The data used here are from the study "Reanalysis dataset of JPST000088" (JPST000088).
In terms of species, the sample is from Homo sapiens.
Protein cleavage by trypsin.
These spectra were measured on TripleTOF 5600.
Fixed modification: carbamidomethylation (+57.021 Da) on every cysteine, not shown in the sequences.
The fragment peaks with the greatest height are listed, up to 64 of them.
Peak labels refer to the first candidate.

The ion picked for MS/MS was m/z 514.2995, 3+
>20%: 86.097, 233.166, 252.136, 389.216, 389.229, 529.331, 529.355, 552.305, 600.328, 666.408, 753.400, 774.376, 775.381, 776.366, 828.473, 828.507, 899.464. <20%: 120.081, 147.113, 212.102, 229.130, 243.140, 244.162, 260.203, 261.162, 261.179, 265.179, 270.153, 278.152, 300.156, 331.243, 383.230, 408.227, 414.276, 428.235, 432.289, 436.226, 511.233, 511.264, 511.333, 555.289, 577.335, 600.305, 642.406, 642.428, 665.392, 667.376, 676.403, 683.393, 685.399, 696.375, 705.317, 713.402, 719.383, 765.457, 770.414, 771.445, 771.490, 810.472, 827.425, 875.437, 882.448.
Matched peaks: 86.097 imm(L/I), 120.081 imm(F), 147.113 y1, 233.166 a2, 261.162 b2, 300.156 int IGE, 383.230 int LPTA, 389.216 b3, 414.276 y4-H2O, 432.289 y4, 511.333 y5-H2O, 529.331 y5, 600.305 b5, 642.428 y6, 696.375 b6-NH3, 713.402 b6, 753.400 b7-NH3, 770.414 b7, 810.472 y8-H2O, 828.473 y8, 882.448 b8-NH3, 899.464 b8
Best hit: FIQPNIGELPTALK
Conf.: 0.99
PTMs: none
Molecular formula: C72H117N17O20
Cleavages seen: 9 of 13
Protein: Cytoskeleton-associated protein 5 (CKAP5, Q14008)
Residues: 893-906
Observed mass: 1539.877 Da